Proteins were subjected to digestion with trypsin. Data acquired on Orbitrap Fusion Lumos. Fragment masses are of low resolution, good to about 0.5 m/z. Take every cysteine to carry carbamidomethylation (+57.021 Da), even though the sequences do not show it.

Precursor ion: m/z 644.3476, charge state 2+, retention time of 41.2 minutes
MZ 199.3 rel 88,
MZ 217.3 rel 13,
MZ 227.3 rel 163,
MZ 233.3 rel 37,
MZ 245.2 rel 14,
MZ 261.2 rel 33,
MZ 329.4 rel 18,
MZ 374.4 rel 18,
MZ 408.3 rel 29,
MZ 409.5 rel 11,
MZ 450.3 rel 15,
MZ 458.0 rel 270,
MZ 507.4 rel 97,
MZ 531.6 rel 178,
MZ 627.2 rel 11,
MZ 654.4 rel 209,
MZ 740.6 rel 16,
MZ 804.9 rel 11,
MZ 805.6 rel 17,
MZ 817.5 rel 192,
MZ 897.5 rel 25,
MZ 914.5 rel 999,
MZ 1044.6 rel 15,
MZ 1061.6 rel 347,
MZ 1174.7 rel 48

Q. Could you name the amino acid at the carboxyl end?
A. Arginine (R).

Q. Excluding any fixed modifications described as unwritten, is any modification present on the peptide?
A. No, there is none to report.

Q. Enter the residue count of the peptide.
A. Peptide length = 11 residues.

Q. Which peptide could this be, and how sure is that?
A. ILFPYFGGFAR
Confidence in the match: 99%

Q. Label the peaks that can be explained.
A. 199.3 (a2), 227.3 (b2), 374.4 (b3), 450.3 (y4), 458.0 (y8 2+), 507.4 (y5), 531.6 (y9 2+), 654.4 (y6), 817.5 (y7), 897.5 (y8-NH3), 914.5 (y8), 1044.6 (y9-NH3), 1061.6 (y9), 1174.7 (y10)

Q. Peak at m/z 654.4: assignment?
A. m/z 654.4 is labelled y6, which refers to the last 6 residues (FGGFAR), charge 1+.

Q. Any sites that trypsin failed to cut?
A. None were missed.

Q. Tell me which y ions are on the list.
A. y4, y5, y6, y7, y8, y9 and y10.

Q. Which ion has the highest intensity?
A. m/z 914.5 is y8: the last 8 residues (PYFGGFAR), charge 1+.